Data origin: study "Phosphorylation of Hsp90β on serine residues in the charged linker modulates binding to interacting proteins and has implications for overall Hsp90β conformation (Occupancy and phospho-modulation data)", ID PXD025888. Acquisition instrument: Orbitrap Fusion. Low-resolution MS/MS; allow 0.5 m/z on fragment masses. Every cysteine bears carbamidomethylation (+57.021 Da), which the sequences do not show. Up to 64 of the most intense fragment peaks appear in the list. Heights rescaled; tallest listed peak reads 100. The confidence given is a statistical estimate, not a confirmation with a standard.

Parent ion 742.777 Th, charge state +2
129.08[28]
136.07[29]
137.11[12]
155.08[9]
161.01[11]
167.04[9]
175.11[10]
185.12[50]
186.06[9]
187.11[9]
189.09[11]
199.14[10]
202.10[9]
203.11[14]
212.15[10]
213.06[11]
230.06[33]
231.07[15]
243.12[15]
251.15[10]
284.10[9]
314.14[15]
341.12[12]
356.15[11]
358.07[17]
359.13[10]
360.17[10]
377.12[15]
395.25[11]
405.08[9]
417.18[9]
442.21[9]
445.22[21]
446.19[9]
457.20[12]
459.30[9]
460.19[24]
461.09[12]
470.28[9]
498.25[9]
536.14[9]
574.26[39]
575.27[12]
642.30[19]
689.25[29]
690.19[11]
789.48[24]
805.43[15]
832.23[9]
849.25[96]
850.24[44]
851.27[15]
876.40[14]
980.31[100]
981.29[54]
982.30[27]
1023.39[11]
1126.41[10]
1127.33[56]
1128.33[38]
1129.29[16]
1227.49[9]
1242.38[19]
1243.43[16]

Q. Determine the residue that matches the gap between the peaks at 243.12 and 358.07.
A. That is a gap of 114.95, so it matches aspartate (D) (residue mass 115.03).

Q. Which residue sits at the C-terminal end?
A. R, that is, arginine.

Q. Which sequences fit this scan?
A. GANDFMCDEMER[Label:13C(6)15N(4)]
Certainty: very high

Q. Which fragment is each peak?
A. y(1) (185.12), y(2) (314.14), y(3) (445.22), y(4) (574.26), y(5) (689.25), y(6) (849.25), y(7) (980.31), y(8) (1127.33), y(9) (1242.38), b(2) (129.08), b(3) (243.12), b(4) (358.07), y(1)-H2O (167.04), y(6)-NH3 (832.23), b(4)-NH3 (341.12), b(9)-NH3 (1023.39), y(3) isotope (446.19), y(4) isotope (575.27), y(5) isotope (690.19), y(6) isotope (850.24), y(7) isotope (981.29), y(8) isotope (1128.33), y(9) isotope (1243.43)

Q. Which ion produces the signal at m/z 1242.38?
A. That's y(9) at m/z 1242.38, in other words the last 9 residues (DFMCDEMER), charge 1+.